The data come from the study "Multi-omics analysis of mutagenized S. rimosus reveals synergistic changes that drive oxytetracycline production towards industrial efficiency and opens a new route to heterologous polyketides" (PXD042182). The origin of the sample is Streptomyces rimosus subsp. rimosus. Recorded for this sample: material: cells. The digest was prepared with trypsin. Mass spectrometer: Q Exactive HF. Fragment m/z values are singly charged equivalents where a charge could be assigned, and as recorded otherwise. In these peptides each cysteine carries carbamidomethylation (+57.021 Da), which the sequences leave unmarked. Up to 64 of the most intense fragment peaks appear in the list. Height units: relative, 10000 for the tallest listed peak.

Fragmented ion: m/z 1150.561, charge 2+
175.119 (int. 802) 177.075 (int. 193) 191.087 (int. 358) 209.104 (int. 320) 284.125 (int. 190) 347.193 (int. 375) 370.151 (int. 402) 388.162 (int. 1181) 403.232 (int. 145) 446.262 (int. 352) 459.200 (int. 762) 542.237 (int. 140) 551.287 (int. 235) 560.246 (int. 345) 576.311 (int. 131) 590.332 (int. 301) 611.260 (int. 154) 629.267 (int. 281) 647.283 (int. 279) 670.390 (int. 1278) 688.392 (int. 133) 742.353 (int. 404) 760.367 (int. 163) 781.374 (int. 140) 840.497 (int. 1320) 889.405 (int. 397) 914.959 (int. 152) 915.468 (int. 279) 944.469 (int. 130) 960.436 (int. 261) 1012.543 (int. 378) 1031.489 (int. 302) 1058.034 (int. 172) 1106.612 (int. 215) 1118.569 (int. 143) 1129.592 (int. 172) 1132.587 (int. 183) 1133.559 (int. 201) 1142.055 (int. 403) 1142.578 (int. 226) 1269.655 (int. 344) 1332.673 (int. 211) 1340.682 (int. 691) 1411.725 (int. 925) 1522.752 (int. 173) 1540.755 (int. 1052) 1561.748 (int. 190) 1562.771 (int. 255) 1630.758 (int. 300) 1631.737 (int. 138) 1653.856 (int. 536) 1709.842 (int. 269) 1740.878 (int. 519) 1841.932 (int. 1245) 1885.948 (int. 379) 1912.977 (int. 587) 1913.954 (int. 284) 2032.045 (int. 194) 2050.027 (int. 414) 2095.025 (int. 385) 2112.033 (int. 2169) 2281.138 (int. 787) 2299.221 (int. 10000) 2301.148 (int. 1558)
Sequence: SYHATSLEAAQEGDGLPGLLDR
How sure: 99%
Formula: C98H154N28O36
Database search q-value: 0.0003
From protein: RNA polymerase sigma factor SigF (sigF4, A0ABY3Z1G0)
Location: 173-194
Species: Streptomyces rimosus
Annotated peaks:
840.497 y8
670.390 y6
1841.932 y18
388.162 b3
1540.755 y15
1411.725 y14
175.119 y1
459.200 b4
1340.682 y13
1912.977 y19
1653.856 y16
1740.878 y17
2050.027 y20
742.353 b7-H2O
1142.055 precursor-NH3++
370.151 b3-H2O
889.405 b8
1012.543 y10
560.246 b5
1269.655 y12
209.104 internal HA
1031.489 b10
1630.758 b16
629.267 b6-H2O
647.283 b6
960.436 b9
2032.045 y20-H2O
1522.752 y15-H2O
760.367 b7
403.232 y3
542.237 b5-H2O